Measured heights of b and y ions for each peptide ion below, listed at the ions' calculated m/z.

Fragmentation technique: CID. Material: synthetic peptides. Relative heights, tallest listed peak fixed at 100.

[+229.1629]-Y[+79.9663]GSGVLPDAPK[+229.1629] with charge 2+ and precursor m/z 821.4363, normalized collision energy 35
[1098.507,100] "b8"
[544.366,78] "y3"
[886.427,58] "b6"
[756.445,52] "y5"
[376.276,32] "y1"
[473.328,30] "y2"
[773.343,28] "b5"
[1169.673,20] "y10"
[869.529,12] "y6"
[1266.597,4] "b10"
[659.393,3] "y4"
[674.275,3] "b4"
[1025.619,3] "y8"
[617.253,2] "b3"
[530.221,1] "b2"
[968.598,1] "y7"
[983.480,1] "b7"
[1112.651,1] "y9"

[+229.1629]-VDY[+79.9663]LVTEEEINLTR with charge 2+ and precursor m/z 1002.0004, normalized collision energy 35
[899.448,100] "b5"
[1104.553,95] "y9"
[444.266,82] "b2"
[874.463,71] "y7"
[745.420,54] "y6"
[800.379,54] "b4"
[616.378,49] "y5"
[1559.735,48] "y12"
[1258.581,42] "b8"
[1203.622,40] "y10"
[1387.623,40] "b9"
[1674.762,35] "y13"
[1129.538,32] "b7"
[687.295,31] "b3"
[503.294,23] "y4"
[1316.706,23] "y11"
[1500.707,23] "b10"
[552.780,21] "y9²⁺"
[329.239,19] "b1"
[1614.750,9] "b11"
[1828.882,8] "b13"
[389.251,6] "y3"
[1727.834,6] "b12"
[602.314,3] "y10²⁺"
[837.885,3] "y13²⁺"
[658.856,2] "y11²⁺"
[1003.505,2] "y8"
[502.256,1] "y8²⁺"

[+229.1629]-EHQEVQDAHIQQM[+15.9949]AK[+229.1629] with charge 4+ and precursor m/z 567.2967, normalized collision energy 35
[548.267,100] "b7²⁺"
[558.280,85] "b12³⁺"
[377.190,68] "b4²⁺"
[586.326,64] "y8²⁺"
[496.272,54] "b2"
[707.869,43] "y10²⁺"
[757.403,43] "y11²⁺"
[607.291,42] "b13³⁺"
[447.313,36] "y2"
[312.669,33] "b3²⁺"
[426.724,30] "b5²⁺"
[652.315,30] "b9²⁺"
[643.840,29] "y9²⁺"
[376.276,28] "y1"
[708.857,25] "b10²⁺"
[515.593,23] "b11³⁺"
[821.925,23] "y12²⁺"
[594.348,19] "y3"
[482.278,16] "y6²⁺"
[772.886,16] "b11²⁺"
[722.407,14] "y4"
[435.212,13] "b9³⁺"
[550.808,13] "y7²⁺"
[836.916,13] "b12²⁺"
[490.754,12] "b6²⁺"
[624.330,10] "b3"
[425.736,9] "y5²⁺"
[248.639,7] "b2²⁺"
[472.907,7] "b10³⁺"
[590.972,7] "y13³⁺"
[753.373,7] "b4"
[361.707,6] "y4²⁺"
[852.441,6] "b5"
[359.213,4] "b1"
[505.271,4] "y11³⁺"
[850.465,4] "y5"
[297.678,3] "y3²⁺"
[391.220,3] "y8³⁺"
[472.249,3] "y10³⁺"
[583.786,3] "b8²⁺"
[630.970,3] "b14³⁺"
[636.658,3] "y14³⁺"
[963.549,3] "y6"
[429.562,1] "y9³⁺"
[910.433,1] "b13²⁺"
[1166.564,1] "b8"

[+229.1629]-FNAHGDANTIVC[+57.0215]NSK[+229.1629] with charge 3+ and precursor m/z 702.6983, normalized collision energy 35
[685.357,100] "b11²⁺"
[836.450,94] "y5"
[737.381,85] "y4"
[579.281,60] "b9²⁺"
[635.823,52] "b10²⁺"
[528.757,33] "b8²⁺"
[577.351,31] "y3"
[765.372,24] "b12²⁺"
[463.308,19] "y2"
[949.534,19] "y6"
[436.217,15] "b6²⁺"
[822.393,15] "b13²⁺"
[865.910,14] "b14²⁺"
[376.276,13] "y1"
[471.735,11] "b7²⁺"
[562.319,8] "b3"
[618.334,8] "y9²⁺"
[756.399,6] "b5"
[675.848,5] "y10²⁺"
[871.426,5] "b6"
[1050.582,5] "y7"
[942.463,4] "b7"
[369.194,3] "y4²⁺"
[418.729,3] "y5²⁺"
[808.407,3] "y13²⁺"
[1056.506,3] "b8"
[1164.624,3] "y8"
[1270.638,3] "b10"
[1369.706,3] "b11"
[350.192,2] "b4²⁺"
[377.239,2] "b1"
[491.282,2] "b2"
[378.703,1] "b5²⁺"
[525.794,1] "y7²⁺"
[772.888,1] "y12²⁺"
[1157.554,1] "b9"
[1235.661,1] "y9"

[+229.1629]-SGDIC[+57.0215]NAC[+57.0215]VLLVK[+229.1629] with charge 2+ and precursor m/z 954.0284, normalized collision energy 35
[489.251,100] "b3"
[1418.806,75] "y10"
[376.276,59] "y1"
[1531.781,55] "b12"
[1319.629,51] "b10"
[1432.713,44] "b11"
[475.344,38] "y2"
[1206.544,38] "b9"
[701.512,37] "y4"
[588.428,36] "y3"
[876.408,33] "b6"
[1305.722,26] "y9"
[1107.476,24] "b8"
[602.335,16] "b4"
[800.581,14] "y5"
[1031.648,14] "y7"
[1145.691,14] "y8"
[762.365,13] "b5"
[960.611,10] "y6"
[1590.854,8] "y12"
[374.224,6] "b2"
[1533.833,6] "y11"
[947.445,4] "b7"
[317.202,2] "b1"

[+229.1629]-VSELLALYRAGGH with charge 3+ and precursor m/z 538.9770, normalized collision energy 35
[730.427,100] "b12²⁺"
[658.397,63] "b4"
[660.321,58] "y6"
[422.725,31] "y8²⁺"
[773.405,31] "y7"
[842.518,29] "b6"
[844.442,28] "y8"
[771.481,27] "b5"
[637.887,21] "b9²⁺"
[701.916,18] "b11²⁺"
[387.206,13] "y7²⁺"
[479.267,11] "y9²⁺"
[497.258,11] "y5"
[545.313,11] "b3"
[673.406,6] "b10²⁺"
[330.664,5] "y6²⁺"
[341.157,4] "y4"
[329.239,3] "b1"
[643.846,3] "y12²⁺"
[955.603,3] "b7"
[957.526,3] "y9"
[156.077,2] "y1"
[213.098,2] "y2"
[270.120,2] "y3"